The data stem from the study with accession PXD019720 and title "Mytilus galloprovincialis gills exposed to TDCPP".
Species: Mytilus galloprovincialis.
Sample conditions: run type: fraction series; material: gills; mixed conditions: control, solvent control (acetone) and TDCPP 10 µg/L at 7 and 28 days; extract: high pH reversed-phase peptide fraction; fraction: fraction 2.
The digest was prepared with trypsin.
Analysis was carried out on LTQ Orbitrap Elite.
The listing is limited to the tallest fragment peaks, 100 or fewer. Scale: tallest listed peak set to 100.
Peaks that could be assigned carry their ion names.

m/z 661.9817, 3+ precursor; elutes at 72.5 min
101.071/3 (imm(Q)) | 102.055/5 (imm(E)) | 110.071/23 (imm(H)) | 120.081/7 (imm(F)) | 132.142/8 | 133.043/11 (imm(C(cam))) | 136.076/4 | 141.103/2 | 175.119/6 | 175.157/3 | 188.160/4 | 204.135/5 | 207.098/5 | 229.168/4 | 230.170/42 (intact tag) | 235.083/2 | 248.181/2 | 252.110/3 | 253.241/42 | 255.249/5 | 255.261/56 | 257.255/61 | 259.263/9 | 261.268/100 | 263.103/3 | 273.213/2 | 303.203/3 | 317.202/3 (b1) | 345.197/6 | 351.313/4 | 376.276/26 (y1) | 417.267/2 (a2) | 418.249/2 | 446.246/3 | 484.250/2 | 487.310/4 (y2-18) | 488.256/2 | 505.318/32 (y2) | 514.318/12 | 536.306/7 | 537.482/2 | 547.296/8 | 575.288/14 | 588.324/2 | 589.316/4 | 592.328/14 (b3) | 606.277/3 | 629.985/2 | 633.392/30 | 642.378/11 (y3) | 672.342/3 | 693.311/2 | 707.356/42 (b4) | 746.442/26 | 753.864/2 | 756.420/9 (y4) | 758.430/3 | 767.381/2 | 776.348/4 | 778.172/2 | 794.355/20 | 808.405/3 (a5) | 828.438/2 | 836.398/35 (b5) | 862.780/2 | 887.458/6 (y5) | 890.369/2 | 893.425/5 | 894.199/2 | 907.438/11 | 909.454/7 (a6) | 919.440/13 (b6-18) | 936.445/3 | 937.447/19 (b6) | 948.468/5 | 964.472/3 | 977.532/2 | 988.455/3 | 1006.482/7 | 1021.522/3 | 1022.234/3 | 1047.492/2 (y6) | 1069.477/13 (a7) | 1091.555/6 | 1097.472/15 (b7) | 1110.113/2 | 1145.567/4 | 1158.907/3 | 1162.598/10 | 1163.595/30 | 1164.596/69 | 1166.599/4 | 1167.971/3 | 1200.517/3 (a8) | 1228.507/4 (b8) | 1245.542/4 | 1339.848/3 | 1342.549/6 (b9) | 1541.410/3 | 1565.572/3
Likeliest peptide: (+229.16)-SQFDETC(+57.02)MNHEK(+229.16) - firm, 99%
Elemental formula: C77[13C]8H132N20[15N]2O28S2 | Calculated mass: 1982.9232 Da | Share of listed intensity explained: 34% | Backbone bonds with an ion: 10 of 11 | Protein: Rootletin (MGAL_10B030738, A0A8B6DTX0) | Residues: 1161-1172 | Residues whose order the peaks leave open: Q2-F3